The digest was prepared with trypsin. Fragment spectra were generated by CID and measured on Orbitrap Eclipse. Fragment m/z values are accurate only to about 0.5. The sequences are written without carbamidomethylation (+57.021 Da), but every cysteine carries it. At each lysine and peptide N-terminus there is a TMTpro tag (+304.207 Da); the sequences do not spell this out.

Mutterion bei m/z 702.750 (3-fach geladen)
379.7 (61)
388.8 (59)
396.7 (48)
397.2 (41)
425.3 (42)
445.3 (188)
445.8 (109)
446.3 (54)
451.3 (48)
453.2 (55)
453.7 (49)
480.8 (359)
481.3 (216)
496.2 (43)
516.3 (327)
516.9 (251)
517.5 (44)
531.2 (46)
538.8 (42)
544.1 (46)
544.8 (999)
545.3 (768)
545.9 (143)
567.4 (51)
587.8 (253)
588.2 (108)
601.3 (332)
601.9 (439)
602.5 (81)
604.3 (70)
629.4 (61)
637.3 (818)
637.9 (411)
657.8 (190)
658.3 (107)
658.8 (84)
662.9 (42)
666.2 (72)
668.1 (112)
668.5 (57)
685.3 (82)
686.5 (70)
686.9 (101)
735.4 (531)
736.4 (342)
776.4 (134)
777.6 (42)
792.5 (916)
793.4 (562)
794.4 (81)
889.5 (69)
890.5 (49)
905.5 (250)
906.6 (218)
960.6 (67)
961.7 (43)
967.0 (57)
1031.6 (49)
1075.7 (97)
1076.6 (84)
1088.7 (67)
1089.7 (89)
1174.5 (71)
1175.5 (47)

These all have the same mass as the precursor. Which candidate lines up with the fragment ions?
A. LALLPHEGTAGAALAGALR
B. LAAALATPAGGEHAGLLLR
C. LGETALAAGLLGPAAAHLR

Best fit: C
Matches (b and y ions) = 2 for A, 1 for B and 18 for C.

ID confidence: 0.99
Matched peaks: 792.5 is y8, 545.3 is b9++, 793.4 is y8 iso1, 735.4 is y7, 601.3 is b10++, 905.5 is y9, 657.8 is b11++, 776.4 is b5, 1075.7 is y11, 1076.6 is y11 iso1, 604.3 is b3, 889.5 is b6, 1088.7 is b9, 960.6 is b7, 453.2 is y9++, 567.4 is y5, 890.5 is b6 iso1, 1031.6 is b8, 396.7 is y8++, 961.7 is b7 iso1, 425.3 is y3